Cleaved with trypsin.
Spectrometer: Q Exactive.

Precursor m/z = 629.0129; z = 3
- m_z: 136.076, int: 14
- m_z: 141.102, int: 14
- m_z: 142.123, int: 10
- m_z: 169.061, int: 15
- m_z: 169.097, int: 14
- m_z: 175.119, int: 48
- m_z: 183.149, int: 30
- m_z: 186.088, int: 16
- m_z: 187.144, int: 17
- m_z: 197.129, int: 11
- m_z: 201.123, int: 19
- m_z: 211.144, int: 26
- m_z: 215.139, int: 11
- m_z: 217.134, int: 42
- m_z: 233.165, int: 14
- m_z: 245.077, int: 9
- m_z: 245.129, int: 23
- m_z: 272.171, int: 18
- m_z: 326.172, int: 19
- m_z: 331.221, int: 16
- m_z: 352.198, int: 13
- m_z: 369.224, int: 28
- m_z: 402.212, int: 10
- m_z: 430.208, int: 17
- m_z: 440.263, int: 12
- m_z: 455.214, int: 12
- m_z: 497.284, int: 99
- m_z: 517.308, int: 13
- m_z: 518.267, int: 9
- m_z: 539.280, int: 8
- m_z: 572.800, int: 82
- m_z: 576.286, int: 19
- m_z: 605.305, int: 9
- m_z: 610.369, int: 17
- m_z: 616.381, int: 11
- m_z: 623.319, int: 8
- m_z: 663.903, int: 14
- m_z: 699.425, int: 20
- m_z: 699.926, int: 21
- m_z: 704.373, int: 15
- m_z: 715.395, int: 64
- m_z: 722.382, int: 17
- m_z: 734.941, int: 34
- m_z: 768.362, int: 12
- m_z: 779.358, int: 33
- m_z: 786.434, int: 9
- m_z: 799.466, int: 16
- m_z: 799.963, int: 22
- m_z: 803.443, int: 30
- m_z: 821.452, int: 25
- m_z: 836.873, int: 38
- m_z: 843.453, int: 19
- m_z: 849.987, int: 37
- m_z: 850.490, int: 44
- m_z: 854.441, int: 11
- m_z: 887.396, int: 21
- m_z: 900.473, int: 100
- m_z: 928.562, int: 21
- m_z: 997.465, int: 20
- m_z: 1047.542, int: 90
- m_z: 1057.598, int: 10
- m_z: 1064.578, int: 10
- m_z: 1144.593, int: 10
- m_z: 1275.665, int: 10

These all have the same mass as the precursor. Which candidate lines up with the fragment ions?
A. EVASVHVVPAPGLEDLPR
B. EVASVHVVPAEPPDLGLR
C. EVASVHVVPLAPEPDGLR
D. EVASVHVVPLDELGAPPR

The answer is D. The counts of b and y ions that match are 6 for A, 5 for B, 6 for C and 12 for D.

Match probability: 0.99
Peak assignments:
  175.119 y1
  272.171 y2
  369.224 y3
  440.263 y4
  497.284 y5
  610.369 y6
  854.441 y8
  1064.578 y10
  623.319 b6
  722.382 b7
  821.452 b8
  1275.665 b12
  352.198 y3-NH3
  1047.542 y10-NH3
  605.305 b6-H2O
  704.373 b7-H2O
  803.443 b8-H2O
  201.123 a2
  326.172 int(PLD)
  455.214 int(PLDE)